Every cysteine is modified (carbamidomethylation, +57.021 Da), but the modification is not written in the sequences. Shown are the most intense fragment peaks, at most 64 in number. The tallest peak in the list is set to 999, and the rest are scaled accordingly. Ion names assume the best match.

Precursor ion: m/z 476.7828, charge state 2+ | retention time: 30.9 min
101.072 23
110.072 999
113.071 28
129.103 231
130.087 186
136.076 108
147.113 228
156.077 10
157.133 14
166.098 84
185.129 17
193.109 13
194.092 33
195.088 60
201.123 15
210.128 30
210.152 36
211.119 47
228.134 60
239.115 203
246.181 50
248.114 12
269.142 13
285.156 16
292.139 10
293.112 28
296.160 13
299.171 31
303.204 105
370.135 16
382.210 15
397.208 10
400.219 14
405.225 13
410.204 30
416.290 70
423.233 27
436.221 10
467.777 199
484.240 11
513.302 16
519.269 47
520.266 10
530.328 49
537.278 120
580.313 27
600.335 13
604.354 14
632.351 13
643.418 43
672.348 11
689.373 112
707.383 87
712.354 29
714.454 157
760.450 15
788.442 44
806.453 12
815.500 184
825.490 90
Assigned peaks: 147.11: y1, 246.18: y2, 303.20: y3, 416.29: y4, 530.33: y5, 643.42: y6, 714.45: y7, 815.50: y8, 239.12: b2, 423.23: b4, 537.28: b5, 269.14: b5 2+, 707.38: b7, 806.45: b8, 129.10: y1-H2O, 130.09: y1-NH3, 513.30: y5-NH3, 292.14: b3-H2O, 405.23: b4-H2O, 519.27: b5-H2O, 632.35: b6-H2O, 689.37: b7-H2O, 788.44: b8-H2O, 211.12: a2, 467.78: precursor-H2O 2+, 157.13: internal-AI-CO, 185.13: internal-AI, 228.13: internal-IN, 285.16: internal-NLG, 299.17: internal-AIN, 400.22: internal-TAIN, 110.07: imm. H
Rank 1: HTAINLGVK 99%
Mods: none | Formula: C42H73N13O12 | Mass error: +0.9 ppm | Bond coverage: 8 of 8 | Protein match: Glycosyl transferase, family 2 (CD630_27730, Q183K8) | Protein's organism: Clostridioides difficile | Observed mass: 951.551 Da | Residues whose order the peaks leave open: none

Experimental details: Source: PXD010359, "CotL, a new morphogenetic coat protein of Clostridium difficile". The sample was sourced from Clostridioides difficile 630. Sample details: strain: 630; material: spores; extract: total spore proteins, urea 8 M. Protease: trypsin. Fragment spectra were generated by HCD and measured on Q Exactive HF.